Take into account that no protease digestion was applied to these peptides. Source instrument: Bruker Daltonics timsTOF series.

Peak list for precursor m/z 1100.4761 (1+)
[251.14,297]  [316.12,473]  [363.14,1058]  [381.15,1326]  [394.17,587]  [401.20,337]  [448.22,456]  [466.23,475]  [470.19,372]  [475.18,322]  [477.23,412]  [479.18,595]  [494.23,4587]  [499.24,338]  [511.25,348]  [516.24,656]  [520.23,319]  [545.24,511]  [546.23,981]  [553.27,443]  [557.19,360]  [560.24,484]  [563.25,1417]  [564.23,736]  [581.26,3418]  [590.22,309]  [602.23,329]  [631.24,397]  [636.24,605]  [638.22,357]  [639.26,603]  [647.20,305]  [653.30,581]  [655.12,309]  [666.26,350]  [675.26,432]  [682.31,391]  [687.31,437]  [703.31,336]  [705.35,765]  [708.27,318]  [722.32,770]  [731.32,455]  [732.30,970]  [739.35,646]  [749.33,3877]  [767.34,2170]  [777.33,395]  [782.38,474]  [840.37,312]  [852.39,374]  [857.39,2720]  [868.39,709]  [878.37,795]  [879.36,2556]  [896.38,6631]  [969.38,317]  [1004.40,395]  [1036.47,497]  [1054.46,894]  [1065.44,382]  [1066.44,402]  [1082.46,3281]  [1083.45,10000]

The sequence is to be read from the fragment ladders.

Since the precursor at m/z 1100.4761 has charge 1+, its neutral mass is 1099.469 Da.

b series, N-terminal residue first, counted from a proton (1.007):
b? 381.15: +380.14 = a gap (residues unknown)
b? 494.23: +113.08 = L/I
b? 581.26: +87.03 = S
b? 767.34: +186.08 = W
b? 896.38: +129.04 = E
Spacing between the final b ion and MH+ minus water: 186.09 = W

These steps get as far as <380.14>LSWEW, leaving the gaps open. Leu and Ile weigh the same, so both are written L.

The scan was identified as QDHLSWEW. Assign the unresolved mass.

Gap 380.14 -> QDH (380.144)
Peptide mass: 1099.472 Da (calculated).

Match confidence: 99%
Fragment ions: 1083.45 is precursor-NH3+; 896.38 is b_7+; 494.23 is b_4+; 749.33 is b_6-H2O+; 581.26 is b_5+; 1082.46 is precursor-H2O+; 857.39 is y_6+; 879.36 is b_7-NH3+; 767.34 is b_6+; 563.25 is b_5-H2O+; 381.15 is b_3+; 878.37 is b_7-H2O+; 564.23 is b_5-NH3+; 868.39 is a_7+; 516.24 is internal-LSWE; 739.35 is a_6+; 466.23 is a_4+; 553.27 is a_5+; 520.23 is y_3+; 251.14 is internal-HL